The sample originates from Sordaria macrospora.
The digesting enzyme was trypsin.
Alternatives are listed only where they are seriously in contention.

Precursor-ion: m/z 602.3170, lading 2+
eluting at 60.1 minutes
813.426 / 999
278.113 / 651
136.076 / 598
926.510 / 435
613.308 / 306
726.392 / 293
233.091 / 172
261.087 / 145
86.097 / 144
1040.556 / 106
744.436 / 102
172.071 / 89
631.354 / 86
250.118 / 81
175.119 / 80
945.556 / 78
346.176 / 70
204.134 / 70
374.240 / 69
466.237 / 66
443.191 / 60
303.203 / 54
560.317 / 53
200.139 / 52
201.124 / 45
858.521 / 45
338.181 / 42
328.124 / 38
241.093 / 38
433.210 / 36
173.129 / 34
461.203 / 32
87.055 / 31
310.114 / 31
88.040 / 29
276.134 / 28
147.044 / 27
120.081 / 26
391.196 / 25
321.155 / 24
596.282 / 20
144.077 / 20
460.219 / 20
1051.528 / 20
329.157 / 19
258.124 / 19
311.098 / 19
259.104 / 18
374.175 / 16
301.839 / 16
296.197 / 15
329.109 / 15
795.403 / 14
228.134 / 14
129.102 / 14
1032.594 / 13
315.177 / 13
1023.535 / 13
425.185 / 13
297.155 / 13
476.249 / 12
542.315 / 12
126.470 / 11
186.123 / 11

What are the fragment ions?
* 175.119 = y1
* 338.181 = y2
* 466.237 = y3
* 613.308 = y4
* 726.392 = y5
* 813.426 = y6
* 926.510 = y7
* 1040.556 = y8
* 278.113 = b2
* 391.196 = b3
* 321.155 = y2-NH3
* 596.282 = y4-NH3
* 795.403 = y6-H2O
* 1023.535 = y8-NH3
* 261.087 = b2-NH3
* 374.175 = b3-NH3
* 460.219 = b4-H2O
* 461.203 = b4-NH3
* 250.118 = a2
* 173.129 = internal-IS-CO
* 200.139 = internal-NI-CO
* 201.124 = internal-IS
* 228.134 = internal-NI
* 276.134 = internal-FQ
* 476.249 = internal-SLFQ
* 86.097 = L/I immonium
* 87.055 = N immonium
* 120.081 = F immonium
* 136.076 = Y immonium

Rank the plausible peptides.
YNISLFQYR [90%]

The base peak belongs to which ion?
m/z 813.426, ion y6, the last 6 residues (SLFQYR), charge 1+.

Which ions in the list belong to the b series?
b2 and b3.

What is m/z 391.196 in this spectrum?
The ion b3 gives the peak at m/z 391.196; it corresponds to the first 3 residues (YNI), charge 1+.

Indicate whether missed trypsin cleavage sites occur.
Zero missed sites.